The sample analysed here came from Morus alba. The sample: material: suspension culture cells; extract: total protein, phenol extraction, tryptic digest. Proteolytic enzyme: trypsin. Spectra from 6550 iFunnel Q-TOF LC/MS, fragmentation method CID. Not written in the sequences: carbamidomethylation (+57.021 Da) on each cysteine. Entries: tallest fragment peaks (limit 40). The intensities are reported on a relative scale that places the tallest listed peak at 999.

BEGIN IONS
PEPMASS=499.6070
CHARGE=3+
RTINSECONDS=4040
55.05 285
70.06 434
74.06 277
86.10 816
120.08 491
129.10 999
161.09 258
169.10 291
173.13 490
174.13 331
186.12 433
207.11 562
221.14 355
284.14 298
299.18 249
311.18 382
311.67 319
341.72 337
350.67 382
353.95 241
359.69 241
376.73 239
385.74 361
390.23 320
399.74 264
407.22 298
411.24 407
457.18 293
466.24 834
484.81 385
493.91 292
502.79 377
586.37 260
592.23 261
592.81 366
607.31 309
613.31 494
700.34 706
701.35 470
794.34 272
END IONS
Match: GKKPWSLSFSFGR, high, 99%
Mods: none
Formula: C71H105N19O17
Precursor error: +3.7 ppm
Intensity explained: 37%
Cleavages seen: 6 of 12
Identified fragments: imm P = 70.06 | imm L/I = 86.10 | imm F = 120.08 | b2-17 = 169.10 | b2 = 186.12 | b5^2 = 299.18 | y6^2 = 350.67 | b7-18^2 = 390.23 | y7^2 = 407.22 | y4 = 466.24 | y5 = 613.31 | y6 = 700.34